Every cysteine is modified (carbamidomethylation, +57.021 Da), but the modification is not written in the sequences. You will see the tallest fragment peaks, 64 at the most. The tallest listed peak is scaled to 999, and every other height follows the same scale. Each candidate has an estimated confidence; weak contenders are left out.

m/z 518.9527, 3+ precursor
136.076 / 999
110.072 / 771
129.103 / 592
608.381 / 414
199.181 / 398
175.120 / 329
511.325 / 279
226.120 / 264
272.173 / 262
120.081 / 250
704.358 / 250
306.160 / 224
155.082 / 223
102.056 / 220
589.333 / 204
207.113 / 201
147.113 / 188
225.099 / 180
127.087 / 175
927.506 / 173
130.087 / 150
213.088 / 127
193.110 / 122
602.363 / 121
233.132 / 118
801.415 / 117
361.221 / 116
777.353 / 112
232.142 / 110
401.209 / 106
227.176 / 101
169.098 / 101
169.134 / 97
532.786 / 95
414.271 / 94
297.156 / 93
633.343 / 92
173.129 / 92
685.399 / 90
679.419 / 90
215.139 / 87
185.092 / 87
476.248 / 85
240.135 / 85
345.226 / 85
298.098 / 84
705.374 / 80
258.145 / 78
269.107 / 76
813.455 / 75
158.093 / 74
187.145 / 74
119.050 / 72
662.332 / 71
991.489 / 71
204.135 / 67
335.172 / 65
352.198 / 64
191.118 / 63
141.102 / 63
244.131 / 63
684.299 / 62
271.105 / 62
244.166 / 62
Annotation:
175.120 y1 +R
232.142 y2 +G
345.226 y3 +I
602.363 y6 +GTV
991.489 y9 +NQM(ox)
227.176 b2 +LL
158.093 y1-NH3
685.399 y7-CH4SO
813.455 y8-CH4SO
927.506 y9-CH4SO
199.181 a2
110.072 imm H
Possible peptides:
#1 LLISHNQM(ox)GTVIGR (prob. 90%)
Theoretical neutral mass: 1553.8348 Da | Share of listed intensity explained: 23% | Bond coverage: 6 of 13 | Protein: KH domain RNA-binding protein (NCU06251, U9W326) | Organism: Neurospora crassa | Observed mass: 1553.836 Da | Order not shown by the fragments: I3-H5, N6-M8, G9-V11

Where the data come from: Sample: Neurospora crassa. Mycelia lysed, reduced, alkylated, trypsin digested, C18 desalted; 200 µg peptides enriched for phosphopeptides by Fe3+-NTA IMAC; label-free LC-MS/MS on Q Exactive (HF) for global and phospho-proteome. Sample conditions: strain: FGSC 2489; genotype: wild type; medium: Vogel's salts, pre-grown on 2% sucrose; treatment: cellobiose; dose: 0.5%; time: 2 minute. Peptides were produced with trypsin as the protease.